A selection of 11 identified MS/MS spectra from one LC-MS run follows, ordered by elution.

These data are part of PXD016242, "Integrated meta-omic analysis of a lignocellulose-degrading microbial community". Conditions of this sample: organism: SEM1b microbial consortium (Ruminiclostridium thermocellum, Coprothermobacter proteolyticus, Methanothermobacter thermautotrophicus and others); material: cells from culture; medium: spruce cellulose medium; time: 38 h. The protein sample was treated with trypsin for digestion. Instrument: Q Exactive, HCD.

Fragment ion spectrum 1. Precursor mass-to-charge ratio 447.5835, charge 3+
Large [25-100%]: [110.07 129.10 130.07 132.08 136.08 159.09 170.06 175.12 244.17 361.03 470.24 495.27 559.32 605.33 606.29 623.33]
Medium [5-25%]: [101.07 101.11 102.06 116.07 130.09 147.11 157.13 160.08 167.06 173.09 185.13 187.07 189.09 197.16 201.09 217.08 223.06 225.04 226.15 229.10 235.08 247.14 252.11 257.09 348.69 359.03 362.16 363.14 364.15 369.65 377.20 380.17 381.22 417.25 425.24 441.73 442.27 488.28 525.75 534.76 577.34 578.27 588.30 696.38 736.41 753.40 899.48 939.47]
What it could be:
- KIAEYLQNHPK (confidence 0.99)
Bond coverage: 7 of 10; Order taken from the database: K1-E4
Fragment annotation:
147.11,y1 +K
244.17,y2 +P
381.22,y3 +H
495.27,y4 +N
623.33,y5 +Q
736.41,y6 +L
899.48,y7 +Y
442.27,b4
605.33,b5 +Y
129.10,y1-18
130.09,y1-17
226.15,y2-18
606.29,y5-17
441.73,y7-17^2
425.24,b4-17
588.30,b5-17
101.11,a1
577.34,a5
364.15,AEY internal
380.17,QNH internal
101.07,imm. Q
102.06,imm. E
110.07,imm. H
136.08,imm. Y
Likely co-fragmented peptide: WSEGEGHAAIER [z=3] - y1 175.12, y3 417.25, y4 488.28, y5 559.32, y6 696.38, y7 753.40, y9 939.47

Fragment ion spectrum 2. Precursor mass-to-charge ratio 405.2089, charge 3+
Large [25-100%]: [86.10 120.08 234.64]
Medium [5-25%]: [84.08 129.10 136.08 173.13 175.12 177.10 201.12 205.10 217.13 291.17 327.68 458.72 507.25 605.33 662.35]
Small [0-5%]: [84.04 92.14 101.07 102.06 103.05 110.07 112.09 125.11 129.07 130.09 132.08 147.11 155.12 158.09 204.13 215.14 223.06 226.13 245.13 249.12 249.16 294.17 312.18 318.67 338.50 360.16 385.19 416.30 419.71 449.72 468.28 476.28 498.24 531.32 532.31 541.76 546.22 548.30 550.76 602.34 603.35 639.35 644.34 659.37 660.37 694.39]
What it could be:
- LSPFDADHRR (confidence 0.99)
Bond coverage: 7 of 9; Order taken from the database: A6-D7, H8-R9
Fragment annotation:
175.12,y1 +R
468.28,y3 +HR
234.64,y3^2
327.68,y5^2 +AD
385.19,y6^2 +D
458.72,y7^2 +F
507.25,y8^2 +P
338.50,y8^3
550.76,y9^2 +S
201.12,b2 +LS
158.09,y1-17
226.13,y3-17^2
318.67,y5-18^2
449.72,y7-18^2
498.24,y8-18^2
541.76,y9-18^2
173.13,a2
217.13,PF-28 internal
245.13,PF internal
294.17,HR internal
360.16,PFD internal
546.22,PFDAD internal
86.10,imm. L/I
110.07,imm. H
112.09,imm. R-17
120.08,imm. F

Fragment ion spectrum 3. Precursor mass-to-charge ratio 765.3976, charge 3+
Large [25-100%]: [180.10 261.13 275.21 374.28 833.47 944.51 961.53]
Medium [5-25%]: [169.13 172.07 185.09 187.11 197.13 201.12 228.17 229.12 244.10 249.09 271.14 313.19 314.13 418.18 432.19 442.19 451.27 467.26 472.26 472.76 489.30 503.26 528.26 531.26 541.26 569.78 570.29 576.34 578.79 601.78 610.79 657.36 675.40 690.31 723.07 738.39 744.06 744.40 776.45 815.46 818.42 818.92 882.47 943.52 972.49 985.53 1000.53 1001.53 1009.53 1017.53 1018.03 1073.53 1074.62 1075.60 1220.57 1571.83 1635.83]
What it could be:
- LM(+15.99)GNVKPSETM(+15.99)LQGTVSDVKK (confidence 0.99)
Bond coverage: 15 of 20; Order taken from the database: L1-M2, G3-N4, P7-E9
Fragment annotation:
275.21,y2 +KK
374.28,y3 +V
489.30,y4 +D
576.34,y5 +S
675.40,y6 +V
776.45,y7 +T
833.47,y8 +G
961.53,y9 +Q
1074.62,y10 +L
1635.83,y15
818.42,y15^2
882.47,y16^2 +K
1017.53,y19^2 +GNV
261.13,b2 +LM(+15.99)
432.19,b4 +GN
531.26,b5 +V
972.49,b9
1073.53,b10 +T
1220.57,b11 +M(+15.99)
610.79,b11^2
815.46,y8-18
943.52,y9-18
944.51,y9-17
472.26,y9-18^2
472.76,y9-17^2
1571.83,y15-64
985.53,y19-64^2
197.13,b2-64
467.26,b5-64
738.39,b7-18
1009.53,b10-64
528.26,b10-18^2
601.78,b11-18^2
503.26,a5
744.06,prec-64^3
172.07,GN internal
185.09,PS internal
187.11,VS internal
201.12,TV internal
228.17,VK internal
249.09,TM(+15.99) internal
271.14,GNV internal
313.19,KPS internal
314.13,PSE internal
418.18,M(+15.99)GNV internal
744.40,prec-64^3 M+1
818.92,y15^2 M+1
1018.03,y19^2 M+1

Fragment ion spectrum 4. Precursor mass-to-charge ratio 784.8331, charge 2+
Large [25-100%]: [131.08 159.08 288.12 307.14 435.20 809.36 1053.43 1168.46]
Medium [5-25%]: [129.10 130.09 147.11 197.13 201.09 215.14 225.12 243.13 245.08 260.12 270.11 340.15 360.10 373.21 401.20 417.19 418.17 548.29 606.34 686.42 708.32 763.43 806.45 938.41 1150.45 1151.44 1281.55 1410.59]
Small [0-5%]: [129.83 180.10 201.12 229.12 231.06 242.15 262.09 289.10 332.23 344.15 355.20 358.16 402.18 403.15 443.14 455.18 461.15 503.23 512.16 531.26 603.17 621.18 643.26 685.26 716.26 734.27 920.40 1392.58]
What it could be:
- SAEIDDETC(+57.02)IQC(+57.02)K (confidence 0.99)
Bond coverage: 11 of 12; Order taken from the database: S1-A2
Fragment annotation:
147.11,y1 +K
307.14,y2 +C(+57.02)
435.20,y3 +Q
548.29,y4 +I
708.32,y5 +C(+57.02)
809.36,y6 +T
938.41,y7 +E
1053.43,y8 +D
1168.46,y9 +D
1281.55,y10 +I
1410.59,y11 +E
159.08,b2 +SA
288.12,b3 +E
401.20,b4 +I
129.10,y1-18
130.09,y1-17
417.19,y3-18
418.17,y3-17
531.26,y4-17
920.40,y7-18
1150.45,y9-18
1151.44,y9-17
1392.58,y11-18
270.11,b3-18
131.08,a2
260.12,a3
373.21,a4
201.09,AE internal
201.12,ID-28 internal
215.14,EI-28 internal
225.12,EI-18 internal
229.12,ID internal
231.06,DD internal
242.15,IQ internal
243.13,EI internal
245.08,DE internal
262.09,TC(+57.02) internal
289.10,QC(+57.02) internal
340.15,EID-18 internal
344.15,IDD internal
358.16,EID internal
360.10,DDE internal
402.18,C(+57.02)IQ internal
461.15,DDET internal
503.23,TC(+57.02)IQ internal

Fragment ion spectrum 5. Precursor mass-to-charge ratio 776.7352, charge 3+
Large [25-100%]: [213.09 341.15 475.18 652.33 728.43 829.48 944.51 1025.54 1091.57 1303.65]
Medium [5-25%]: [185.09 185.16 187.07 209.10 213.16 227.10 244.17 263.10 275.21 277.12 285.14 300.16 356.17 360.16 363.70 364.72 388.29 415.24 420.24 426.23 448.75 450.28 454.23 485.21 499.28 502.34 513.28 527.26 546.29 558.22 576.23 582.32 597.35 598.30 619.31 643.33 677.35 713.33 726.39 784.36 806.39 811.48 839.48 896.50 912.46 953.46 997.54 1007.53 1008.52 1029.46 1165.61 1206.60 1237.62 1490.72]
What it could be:
- KIAHFEIGEPDFDTPENIKK (confidence 0.99)
Bond coverage: 14 of 19; Order taken from the database: K1-H4, P15-E16
Fragment annotation:
275.21,y2 +KK
388.29,y3 +I
502.34,y4 +N
728.43,y6 +PE
364.72,y6^2
829.48,y7 +T
415.24,y7^2
944.51,y8 +D
1091.57,y9 +F
546.29,y9^2
1206.60,y10 +D
1303.65,y11 +P
652.33,y11^2
450.28,b4
597.35,b5 +F
726.39,b6 +E
363.70,b6^2
839.48,b7 +I
420.24,b7^2
896.50,b8 +G
448.75,b8^2
1025.54,b9 +E
513.28,b9^2
1237.62,b11 +PD
619.31,b11^2
643.33,y11-18^2
1007.53,b9-18
1008.52,b9-17
811.48,a7
997.54,a9
185.09,PD-28 internal
187.07,GE internal
209.10,AH internal
213.09,PD internal
227.10,EP internal
263.10,DF internal
277.12,FE internal
285.14,HF internal
300.16,EIG internal
341.15,PEN internal
356.17,AHF internal
360.16,PDF internal
454.23,PENI internal
475.18,PDFD internal
485.21,AHFE internal
527.26,HFEI internal
576.23,PDFDT internal
582.32,PENIK internal

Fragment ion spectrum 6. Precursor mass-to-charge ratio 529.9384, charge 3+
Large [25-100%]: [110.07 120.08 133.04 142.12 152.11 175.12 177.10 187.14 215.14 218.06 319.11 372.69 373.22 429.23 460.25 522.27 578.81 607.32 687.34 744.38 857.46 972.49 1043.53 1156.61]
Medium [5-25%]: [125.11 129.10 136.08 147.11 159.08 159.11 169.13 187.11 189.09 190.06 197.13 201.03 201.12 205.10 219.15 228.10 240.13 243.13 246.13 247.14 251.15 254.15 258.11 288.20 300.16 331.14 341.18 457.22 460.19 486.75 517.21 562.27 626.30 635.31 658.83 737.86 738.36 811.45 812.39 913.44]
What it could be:
- LTGC(+57.02)IADIHFSPTR (confidence 0.99)
Bond coverage: 12 of 13; Order taken from the database: P12-T13
Fragment annotation:
175.12,y1 +R
373.22,y3 +PT
460.25,y4 +S
607.32,y5 +F
744.38,y6 +H
372.69,y6^2
857.46,y7 +I
429.23,y7^2
972.49,y8 +D
486.75,y8^2
1043.53,y9 +A
522.27,y9^2
1156.61,y10 +I
578.81,y10^2
658.83,y11^2 +C(+57.02)
687.34,y12^2 +G
737.86,y13^2 +T
215.14,b2 +LT
197.13,b2-18
254.15,b3-18
187.14,a2
159.08,TG internal
190.06,GC(+57.02)-28 internal
218.06,GC(+57.02) internal
251.15,IH internal
300.16,IAD internal
319.11,TGC(+57.02) internal
331.14,GC(+57.02)I internal
460.19,C(+57.02)IAD internal
110.07,imm. H
120.08,imm. F
133.04,imm. C(cam)
738.36,y13^2 M+1

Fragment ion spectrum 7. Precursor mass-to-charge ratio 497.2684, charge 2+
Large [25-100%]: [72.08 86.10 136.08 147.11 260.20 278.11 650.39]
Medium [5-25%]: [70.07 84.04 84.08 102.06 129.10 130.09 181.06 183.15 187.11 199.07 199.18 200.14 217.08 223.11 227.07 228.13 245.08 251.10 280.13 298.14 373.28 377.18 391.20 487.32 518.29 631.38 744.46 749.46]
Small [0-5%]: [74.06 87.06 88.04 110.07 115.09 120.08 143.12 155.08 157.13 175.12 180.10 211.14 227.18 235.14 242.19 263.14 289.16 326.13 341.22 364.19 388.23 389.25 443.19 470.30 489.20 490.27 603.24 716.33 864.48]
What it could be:
- EDVYNILK (confidence 0.99)
Bond coverage: 7 of 7; Order taken from the database: none
Fragment annotation:
147.11,y1 +K
260.20,y2 +L
373.28,y3 +I
487.32,y4 +N
650.39,y5 +Y
749.46,y6 +V
864.48,y7 +D
245.08,b2 +ED
129.10,y1-18
130.09,y1-17
242.19,y2-18
470.30,y4-17
227.07,b2-18
326.13,b3-18
489.20,b4-18
603.24,b5-18
716.33,b6-18
102.06,a1
217.08,a2
199.18,IL-28 internal
200.14,NI-28 internal
227.18,IL internal
228.13,NI internal
235.14,VY-28 internal
263.14,VY internal
278.11,YN internal
341.22,NIL internal
377.18,VYN internal
391.20,YNI internal
490.27,VYNI internal
72.08,imm. V
84.04,imm. E-18
84.08,imm. K-17
86.10,imm. L/I
87.06,imm. N
88.04,imm. D
136.08,imm. Y

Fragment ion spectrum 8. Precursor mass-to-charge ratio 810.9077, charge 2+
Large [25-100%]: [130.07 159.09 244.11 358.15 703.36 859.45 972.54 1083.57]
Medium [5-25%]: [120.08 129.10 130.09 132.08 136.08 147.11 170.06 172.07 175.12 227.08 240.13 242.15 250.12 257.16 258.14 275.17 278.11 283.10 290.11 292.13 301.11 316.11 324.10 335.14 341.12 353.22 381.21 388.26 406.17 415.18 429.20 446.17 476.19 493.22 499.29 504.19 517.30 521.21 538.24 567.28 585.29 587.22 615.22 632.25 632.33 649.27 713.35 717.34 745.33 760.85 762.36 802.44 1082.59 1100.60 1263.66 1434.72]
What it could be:
- WGNYQLGVADELQK (confidence 0.99)
Bond coverage: 13 of 13; Order taken from the database: none
Fragment annotation:
147.11,y1 +K
275.17,y2 +Q
388.26,y3 +L
517.30,y4 +E
632.33,y5 +D
703.36,y6 +A
802.44,y7 +V
859.45,y8 +G
972.54,y9 +L
1100.60,y10 +Q
1263.66,y11 +Y
1434.72,y13 +GN
244.11,b2 +WG
358.15,b3 +N
521.21,b4 +Y
649.27,b5 +Q
762.36,b6 +L
129.10,y1-18
130.09,y1-17
257.16,y2-18
258.14,y2-17
499.29,y4-18
1082.59,y10-18
1083.57,y10-17
341.12,b3-17
504.19,b4-17
632.25,b5-17
745.33,b6-17
493.22,a4
172.07,GN internal
242.15,QL internal
250.12,NY-28 internal
278.11,NY internal
292.13,YQ internal
316.11,ADE internal
335.14,GNY internal
406.17,NYQ internal
415.18,VADE internal
429.20,ADEL internal
136.08,imm. Y
159.09,imm. W

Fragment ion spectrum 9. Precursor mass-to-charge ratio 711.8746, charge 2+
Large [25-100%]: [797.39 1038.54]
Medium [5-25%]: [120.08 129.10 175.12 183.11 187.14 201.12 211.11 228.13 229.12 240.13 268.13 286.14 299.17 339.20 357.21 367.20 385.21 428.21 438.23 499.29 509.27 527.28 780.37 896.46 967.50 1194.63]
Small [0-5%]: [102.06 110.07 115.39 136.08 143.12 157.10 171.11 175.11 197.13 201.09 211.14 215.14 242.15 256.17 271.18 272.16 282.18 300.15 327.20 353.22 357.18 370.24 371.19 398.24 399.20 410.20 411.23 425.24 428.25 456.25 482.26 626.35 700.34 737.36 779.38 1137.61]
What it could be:
- EVGVAAVPGSSFFR (confidence 0.99)
Bond coverage: 8 of 13; Order taken from the database: E1-V2, G9-F13
Fragment annotation:
175.12,y1 +R
700.34,y6
797.39,y7 +P
399.20,y7^2
896.46,y8 +V
967.50,y9 +A
1038.54,y10 +A
1137.61,y11 +V
1194.63,y12 +G
229.12,b2 +EV
286.14,b3 +G
385.21,b4 +V
456.25,b5 +A
527.28,b6 +A
626.35,b7 +V
779.38,y7-18
780.37,y7-17
211.11,b2-18
268.13,b3-18
367.20,b4-18
438.23,b5-18
509.27,b6-18
102.06,a1
201.12,a2
357.21,a4
428.25,a5
499.29,a6
129.10,VG-28 internal
143.12,VA-28 internal
157.10,VG internal
171.11,VA internal
197.13,VP internal
228.13,GVA internal
242.15,VAA internal
256.17,VGV internal
299.17,GVAA internal
327.20,VGVA internal
339.20,AAVP internal
120.08,imm. F

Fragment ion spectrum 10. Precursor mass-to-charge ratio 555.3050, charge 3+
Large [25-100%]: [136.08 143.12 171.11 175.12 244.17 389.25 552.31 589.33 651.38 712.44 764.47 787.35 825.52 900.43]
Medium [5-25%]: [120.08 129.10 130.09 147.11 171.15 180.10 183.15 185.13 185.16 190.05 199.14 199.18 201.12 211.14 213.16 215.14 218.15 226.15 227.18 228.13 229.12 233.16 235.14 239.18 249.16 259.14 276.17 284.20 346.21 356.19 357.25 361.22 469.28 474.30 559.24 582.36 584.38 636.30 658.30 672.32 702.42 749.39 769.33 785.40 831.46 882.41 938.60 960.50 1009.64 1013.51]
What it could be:
- DLKEGDEILVYITR (confidence 0.99)
Bond coverage: 9 of 13; Order taken from the database: D1-L2, K3-D6
Fragment annotation:
175.12,y1 +R
276.17,y2 +T
389.25,y3 +I
552.31,y4 +Y
651.38,y5 +V
764.47,y6 +L
229.12,b2 +DL
658.30,b6
787.35,b7 +E
900.43,b8 +I
1013.51,b9 +L
259.14,y2-17
769.33,b7-18
882.41,b8-18
201.12,a2
185.16,LV-28 internal
199.18,IL-28 internal
213.16,LV internal
215.14,IT internal
227.18,IL internal
136.08,imm. Y
Likely co-fragmented peptide: VALLQNLLPK [z=2] - y1 147.11, b2 171.11, y2 244.17, b3 284.20, y3 357.25, y5 584.38, y6 712.44, y7 825.52, y8 938.60, y9 1009.64

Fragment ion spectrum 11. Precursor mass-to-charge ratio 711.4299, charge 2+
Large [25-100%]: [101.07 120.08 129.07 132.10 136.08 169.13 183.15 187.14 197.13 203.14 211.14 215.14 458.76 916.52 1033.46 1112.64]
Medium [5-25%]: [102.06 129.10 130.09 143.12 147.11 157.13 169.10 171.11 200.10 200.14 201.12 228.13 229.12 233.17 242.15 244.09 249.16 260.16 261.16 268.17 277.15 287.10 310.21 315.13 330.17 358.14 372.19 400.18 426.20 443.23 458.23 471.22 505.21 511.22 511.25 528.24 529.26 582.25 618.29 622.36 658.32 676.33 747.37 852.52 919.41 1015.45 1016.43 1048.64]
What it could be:
- LPVPVPAVLEM(+15.99)LK (confidence 0.90)
Bond coverage: 4 of 12; Order taken from the database: L1-P2, P4-V5, P6-L12
Fragment annotation:
147.11,y1 +K
916.52,y8
458.76,y8^2
1112.64,y10 +PV
211.14,b2 +LP
310.21,b3 +V
129.10,y1-18
130.09,y1-17
852.52,y8-64
1048.64,y10-64
183.15,a2
268.17,VPA internal
102.06,imm. E